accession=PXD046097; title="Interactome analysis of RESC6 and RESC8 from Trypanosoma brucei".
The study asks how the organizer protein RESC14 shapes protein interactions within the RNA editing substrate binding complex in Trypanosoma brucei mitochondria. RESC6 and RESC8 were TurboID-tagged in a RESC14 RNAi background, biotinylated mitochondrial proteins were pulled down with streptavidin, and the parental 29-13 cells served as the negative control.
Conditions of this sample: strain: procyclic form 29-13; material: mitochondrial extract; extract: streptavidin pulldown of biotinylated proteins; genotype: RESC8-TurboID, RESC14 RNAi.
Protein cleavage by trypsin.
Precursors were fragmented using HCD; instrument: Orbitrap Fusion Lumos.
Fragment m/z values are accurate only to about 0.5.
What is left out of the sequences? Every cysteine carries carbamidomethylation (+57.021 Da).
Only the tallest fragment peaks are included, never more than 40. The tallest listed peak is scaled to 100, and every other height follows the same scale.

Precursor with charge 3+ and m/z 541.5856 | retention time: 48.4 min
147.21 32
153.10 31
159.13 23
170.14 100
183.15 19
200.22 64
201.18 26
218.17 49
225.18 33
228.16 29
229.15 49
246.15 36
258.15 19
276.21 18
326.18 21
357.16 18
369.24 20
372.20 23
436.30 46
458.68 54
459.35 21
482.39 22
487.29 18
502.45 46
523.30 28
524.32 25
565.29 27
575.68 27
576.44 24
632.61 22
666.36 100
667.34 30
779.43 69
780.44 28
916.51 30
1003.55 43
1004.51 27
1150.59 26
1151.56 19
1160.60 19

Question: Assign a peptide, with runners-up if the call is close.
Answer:
  NMNLFSHITECEK [high, 99%]

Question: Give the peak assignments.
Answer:
147.21 y1
218.17 a2
228.16 b2-H2O
229.15 b2-NH3
246.15 b2
258.15 y2-H2O
276.21 y2
436.30 y3
458.68 y7^2+
502.45 y8^2+
565.29 y4
575.68 y9^2+
632.61 y10^2+
666.36 y5
667.34 y5 iso1
779.43 y6
780.44 y6 iso1
916.51 y7
1003.55 y8
1004.51 y8 iso1
1150.59 y9
1151.56 y9 iso1

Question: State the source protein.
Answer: Glycerol kinase, glycosomal (GK, Q9NJP9), residues 330 to 342.

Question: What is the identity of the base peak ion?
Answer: m/z 666.36 corresponds to y5, i.e. the last 5 residues (TECEK), charge 1+.